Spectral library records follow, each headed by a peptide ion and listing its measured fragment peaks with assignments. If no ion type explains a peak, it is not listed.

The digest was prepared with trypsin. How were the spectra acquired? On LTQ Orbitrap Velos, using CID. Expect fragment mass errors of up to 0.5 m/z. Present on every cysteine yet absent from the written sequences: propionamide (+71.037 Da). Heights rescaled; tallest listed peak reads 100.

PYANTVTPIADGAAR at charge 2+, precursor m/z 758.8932
374.27 5 (y4), 436.19 20 (y9²⁺), 446.19 6 (b4), 472.22 7 (y5-NH3), 529.30 6 (b5-H2O), 547.24 3 (b5),
560.34 3 (y6), 628.49 20 (b6-H2O), 629.46 23 (b6-NH3), 646.33 8 (b6), 647.35 2 (b6 M+1), 729.40 8 (b7-H2O),
730.38 11 (b7-NH3), 731.27 4 (b7-NH3 M+1), 750.08 100 (p-H2O²⁺), 770.45 33 (y8), 771.47 10 (y8 M+1), 871.49 54 (y9),
872.55 15 (y9 M+1), 970.55 17 (y10), 971.60 6 (y10 M+1), 1071.65 8 (y11), 1072.66 2 (y11 M+1), 1143.57 3 (b11),
1185.76 7 (y12), 1186.70 4 (y12 M+1), 1239.70 3 (y13-NH3), 1256.66 10 (y13), 1257.73 6 (y13 M+1)
How sure: 99%

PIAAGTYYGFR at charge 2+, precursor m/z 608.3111
183.05 11 (a2), 211.03 12 (b2), 282.17 15 (b3), 325.24 4 (a4), 353.18 11 (b4), 354.25 2 (b4 M+1),
379.21 5 (y3), 410.26 3 (b5), 493.29 6 (b6-H2O), 511.33 3 (b6), 542.27 10 (y4), 543.32 2 (y4 M+1),
599.44 63 (p-H2O²⁺), 674.30 3 (b7), 705.40 13 (y5), 706.45 4 (y5 M+1), 806.39 13 (y6), 807.39 5 (y6 M+1),
837.42 2 (b8), 838.54 2 (b8 M+1), 863.40 49 (y7), 864.40 15 (y7 M+1), 916.52 3 (y8-H2O), 934.46 30 (y8),
935.47 11 (y8 M+1), 987.50 10 (y9-H2O), 1005.50 100 (y9), 1006.52 38 (y9 M+1), 1118.61 4 (y10)
How sure: 99%